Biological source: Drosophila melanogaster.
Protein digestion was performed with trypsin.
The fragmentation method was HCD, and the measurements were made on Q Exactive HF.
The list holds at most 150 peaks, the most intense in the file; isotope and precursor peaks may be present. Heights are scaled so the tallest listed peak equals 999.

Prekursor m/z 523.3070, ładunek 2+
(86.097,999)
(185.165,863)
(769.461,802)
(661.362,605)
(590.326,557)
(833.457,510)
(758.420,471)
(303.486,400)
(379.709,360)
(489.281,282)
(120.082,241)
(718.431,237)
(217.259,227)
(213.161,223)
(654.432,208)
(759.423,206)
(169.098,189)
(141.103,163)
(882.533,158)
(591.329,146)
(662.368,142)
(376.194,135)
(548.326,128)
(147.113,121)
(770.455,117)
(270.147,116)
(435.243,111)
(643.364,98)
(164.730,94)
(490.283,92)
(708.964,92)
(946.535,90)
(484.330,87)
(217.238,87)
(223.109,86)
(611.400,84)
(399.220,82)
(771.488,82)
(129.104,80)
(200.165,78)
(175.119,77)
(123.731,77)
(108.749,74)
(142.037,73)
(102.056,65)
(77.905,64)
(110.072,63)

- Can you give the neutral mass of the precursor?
  Take the m/z, subtract 1.00728, multiply what remains by 2, and you get 1044.599 Da.

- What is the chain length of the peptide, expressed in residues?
  Length: 9 residues.

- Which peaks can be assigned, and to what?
  175.119 -> y1 +R | 435.243 -> y3 +IM[Oxidation] | 548.326 -> y4 +L | 718.431 -> y6 +GL | 833.457 -> y7 +D | 946.535 -> y8 +L | 213.161 -> b2 +VL | 484.330 -> y4-CH4SO | 654.432 -> y6-CH4SO | 769.461 -> y7-CH4SO | 185.165 -> a2 | 86.097 -> immonium L/I

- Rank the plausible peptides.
  1. VLDGLLIM[Oxidation]R, probability 99%

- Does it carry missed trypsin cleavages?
  Missed cleavages: none.

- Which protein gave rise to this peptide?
  Peptidyl-prolyl cis-trans isomerase (Dmel\CG17266, Q4V5H1), residues 150 to 158.

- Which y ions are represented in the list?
  y1, y3, y4, y6, y7 and y8.

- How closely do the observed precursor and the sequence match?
  m/z calculated: 523.3074. Resulting error: -0.7 ppm.